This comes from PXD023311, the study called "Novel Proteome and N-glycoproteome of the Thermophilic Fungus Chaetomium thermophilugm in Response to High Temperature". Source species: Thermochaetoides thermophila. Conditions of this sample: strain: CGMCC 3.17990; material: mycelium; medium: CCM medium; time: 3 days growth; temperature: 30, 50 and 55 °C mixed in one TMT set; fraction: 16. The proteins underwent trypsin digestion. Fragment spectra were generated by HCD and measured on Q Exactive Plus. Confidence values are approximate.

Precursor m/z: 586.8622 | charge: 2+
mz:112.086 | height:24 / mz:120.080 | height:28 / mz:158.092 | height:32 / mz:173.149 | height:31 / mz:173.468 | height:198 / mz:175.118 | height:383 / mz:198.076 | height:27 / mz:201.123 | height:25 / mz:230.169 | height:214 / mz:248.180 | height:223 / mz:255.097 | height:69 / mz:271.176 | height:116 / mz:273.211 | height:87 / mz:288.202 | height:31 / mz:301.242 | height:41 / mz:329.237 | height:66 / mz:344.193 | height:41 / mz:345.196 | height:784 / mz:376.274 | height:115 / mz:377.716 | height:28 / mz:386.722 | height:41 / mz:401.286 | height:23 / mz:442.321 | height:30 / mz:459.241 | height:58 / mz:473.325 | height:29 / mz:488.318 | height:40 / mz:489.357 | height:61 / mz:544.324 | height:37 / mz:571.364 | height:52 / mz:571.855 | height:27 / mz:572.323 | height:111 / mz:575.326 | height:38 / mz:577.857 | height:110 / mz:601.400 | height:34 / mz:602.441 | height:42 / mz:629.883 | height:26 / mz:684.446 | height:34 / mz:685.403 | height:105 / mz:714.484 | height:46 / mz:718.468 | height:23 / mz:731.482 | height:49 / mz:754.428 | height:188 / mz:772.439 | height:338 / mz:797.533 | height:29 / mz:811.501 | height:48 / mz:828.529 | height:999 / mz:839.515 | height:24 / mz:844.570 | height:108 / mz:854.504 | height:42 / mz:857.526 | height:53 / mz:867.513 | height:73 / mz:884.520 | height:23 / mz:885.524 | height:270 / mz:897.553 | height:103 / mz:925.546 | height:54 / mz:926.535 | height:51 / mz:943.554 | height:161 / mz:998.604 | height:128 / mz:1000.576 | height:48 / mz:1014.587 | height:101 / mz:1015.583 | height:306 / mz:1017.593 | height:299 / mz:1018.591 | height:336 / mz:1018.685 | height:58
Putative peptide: (tmt)-N(deam)NLLSIIR (confidence 99%)
Chemical formula: C49[13C]4H94N13[15N]O15
Calculated mass: 1171.7128 Da
Intensity explained: 58%
Backbone bonds with an ion: 7 of 7
From protein: Serine/threonine-protein phosphatase (CTHT_0067500, G0SGT5)
Position in protein: 313-320
Neutral mass: 1171.710 Da
Fragment annotation:
* 175.118 = y1 +R
* 288.202 = y2 +I
* 401.286 = y3 +I
* 488.318 = y4 +S
* 601.400 = y5 +L
* 714.484 = y6 +L
* 828.529 = y7 +N
* 345.196 = b1 +(tmt)-N(deam)
* 459.241 = b2 +N
* 572.323 = b3 +L
* 685.403 = b4 +L
* 772.439 = b5 +S
* 885.524 = b6 +I
* 998.604 = b7 +I
* 158.092 = y1-17
* 271.176 = y2-17
* 811.501 = y7-17
* 754.428 = b5-18
* 867.513 = b6-18
* 544.324 = a3
* 857.526 = a6
* 577.857 = parent-18^2
* 201.123 = internal-LS
* 112.086 = immonium R-17
* 230.169 = cleaved tag